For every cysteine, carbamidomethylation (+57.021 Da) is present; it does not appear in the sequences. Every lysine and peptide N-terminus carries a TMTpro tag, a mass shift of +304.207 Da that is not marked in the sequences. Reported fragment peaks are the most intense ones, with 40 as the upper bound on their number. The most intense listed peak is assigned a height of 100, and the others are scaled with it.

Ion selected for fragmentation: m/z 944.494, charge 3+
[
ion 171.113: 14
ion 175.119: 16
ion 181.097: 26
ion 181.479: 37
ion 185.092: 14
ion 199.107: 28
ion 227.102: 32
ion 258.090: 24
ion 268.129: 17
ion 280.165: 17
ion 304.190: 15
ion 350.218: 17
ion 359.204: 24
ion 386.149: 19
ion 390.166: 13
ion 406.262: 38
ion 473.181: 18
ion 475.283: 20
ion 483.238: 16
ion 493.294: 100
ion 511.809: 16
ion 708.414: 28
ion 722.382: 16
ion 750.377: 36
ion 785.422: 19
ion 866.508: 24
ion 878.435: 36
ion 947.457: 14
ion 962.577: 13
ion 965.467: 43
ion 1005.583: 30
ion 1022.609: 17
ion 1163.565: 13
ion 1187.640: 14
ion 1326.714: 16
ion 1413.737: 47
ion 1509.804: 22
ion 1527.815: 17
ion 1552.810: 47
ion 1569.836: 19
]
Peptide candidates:
  TSPCQSPTVPEYSAPSLPIRPSR	fairly confident, 90%
Molecular formula: C117[13C]7H200N32[15N]2O39S; Bonds covered: 10 of 22; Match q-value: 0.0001; Protein's organism: Mus musculus; Measured neutral mass: 2830.460 Da
Annotated peaks:
[
ion 171.113: 14 PT-CO internal
ion 175.119: 16 y1
ion 181.097: 26 PT-H2O internal
ion 181.479: 37 none
ion 185.092: 14 SP internal
ion 199.107: 28 PT internal
ion 227.102: 32 PE internal
ion 258.090: 24 PC internal
ion 268.129: 17 none
ion 280.165: 17 none
ion 304.190: 15 none
ion 350.218: 17 none
ion 359.204: 24 y3
ion 386.149: 19 PCQ internal
ion 390.166: 13 PEY internal
ion 406.262: 38 b1
ion 473.181: 18 SPCQ internal
ion 475.283: 20 b2-H2O
ion 483.238: 16 none
ion 493.294: 100 b2
ion 511.809: 16 y9++
ion 708.414: 28 y6-NH3
ion 722.382: 16 a4
ion 750.377: 36 b4
ion 785.422: 19 y14++
ion 866.508: 24 none
ion 878.435: 36 b5
ion 947.457: 14 b6-H2O
ion 962.577: 13 none
ion 965.467: 43 b6
ion 1005.583: 30 y9-NH3
ion 1022.609: 17 y9
ion 1163.565: 13 b8
ion 1187.640: 14 none
ion 1326.714: 16 y12-NH3
ion 1413.737: 47 none
ion 1509.804: 22 none
ion 1527.815: 17 none
ion 1552.810: 47 y14-NH3
ion 1569.836: 19 y14
]

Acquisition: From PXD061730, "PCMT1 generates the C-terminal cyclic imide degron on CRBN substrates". Species in the dataset: Homo sapiens and Mus musculus. Sample conditions: run type: fraction series; material: hippocampus; tmt channels: wild type and Crbn knockout mice (4 each); fraction: 14. The protease used was trypsin. Instrument: Orbitrap Eclipse; fragmentation: HCD.